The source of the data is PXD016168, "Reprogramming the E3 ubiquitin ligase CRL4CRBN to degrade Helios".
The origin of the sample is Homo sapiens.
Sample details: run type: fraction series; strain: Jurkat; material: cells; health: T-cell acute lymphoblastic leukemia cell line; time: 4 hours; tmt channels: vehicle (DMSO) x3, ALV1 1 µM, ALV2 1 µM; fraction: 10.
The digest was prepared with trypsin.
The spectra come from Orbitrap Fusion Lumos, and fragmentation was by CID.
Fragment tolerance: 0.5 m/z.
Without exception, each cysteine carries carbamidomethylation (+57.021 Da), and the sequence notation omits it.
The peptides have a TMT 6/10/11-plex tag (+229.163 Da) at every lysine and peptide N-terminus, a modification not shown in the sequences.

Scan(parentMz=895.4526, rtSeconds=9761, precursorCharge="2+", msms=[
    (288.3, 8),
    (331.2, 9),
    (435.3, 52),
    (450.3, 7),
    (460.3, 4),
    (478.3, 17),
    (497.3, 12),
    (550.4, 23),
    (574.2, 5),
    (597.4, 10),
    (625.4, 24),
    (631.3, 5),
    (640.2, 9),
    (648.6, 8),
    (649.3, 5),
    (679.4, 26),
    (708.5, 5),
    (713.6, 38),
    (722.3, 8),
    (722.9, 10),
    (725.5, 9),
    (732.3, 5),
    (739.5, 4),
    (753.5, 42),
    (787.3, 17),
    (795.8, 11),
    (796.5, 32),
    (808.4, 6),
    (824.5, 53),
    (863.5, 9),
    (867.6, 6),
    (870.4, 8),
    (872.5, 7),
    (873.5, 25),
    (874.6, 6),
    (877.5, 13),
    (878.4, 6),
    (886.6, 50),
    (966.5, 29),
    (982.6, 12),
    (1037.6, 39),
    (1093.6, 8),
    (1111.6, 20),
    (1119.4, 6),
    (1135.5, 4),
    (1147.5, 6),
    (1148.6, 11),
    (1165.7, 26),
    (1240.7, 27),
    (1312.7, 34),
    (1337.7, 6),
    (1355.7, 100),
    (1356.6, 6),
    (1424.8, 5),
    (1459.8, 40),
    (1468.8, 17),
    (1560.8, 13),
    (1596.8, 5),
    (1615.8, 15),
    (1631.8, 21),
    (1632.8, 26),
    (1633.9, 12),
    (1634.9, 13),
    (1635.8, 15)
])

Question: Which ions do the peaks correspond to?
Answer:
| m/z | ion |
|---|---|
| 435.3 | y3 +IFR |
| 550.4 | y4 +D |
| 679.4 | y5 +E |
| 808.4 | y6 +E |
| 966.5 | y8 +AS |
| 1037.6 | y9 +A |
| 1165.7 | y10 +Q |
| 1312.7 | y11 +F |
| 1459.8 | y12 +F |
| 331.2 | b1 +T |
| 478.3 | b2 +F |
| 625.4 | b3 +F |
| 753.5 | b4 +Q |
| 824.5 | b5 +A |
| 982.6 | b7 +AS |
| 1111.6 | b8 +E |
| 1240.7 | b9 +E |
| 1355.7 | b10 +D |
| 1468.8 | b11 +I |
| 1615.8 | b12 +F |
| 1147.5 | y10-18 |
| 1148.6 | y10-17 |
| 460.3 | b2-18 |
| 1093.6 | b8-18 |
| 1337.7 | b10-18 |
| 450.3 | a2 |
| 597.4 | a3 |
| 725.5 | a4 |
| 796.5 | a5 |
| 867.6 | a6 |
| 877.5 | b6-18 or y7-18 |
| 886.6 | parent-18(2+) |
| 1356.6 | b10 iso1 |

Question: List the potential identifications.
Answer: TFFQAASEEDIFR (confidence 0.99)

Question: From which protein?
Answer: DNA-directed DNA/RNA polymerase mu (POLM, Q9NP87), residues 468 to 480.

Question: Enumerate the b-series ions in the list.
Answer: b1, b2, b3, b4, b5, b7, b8, b9, b10, b11 and b12.

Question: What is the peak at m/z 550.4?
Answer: The signal at m/z 550.4 is annotated y4: the last 4 residues (DIFR), charge 1+.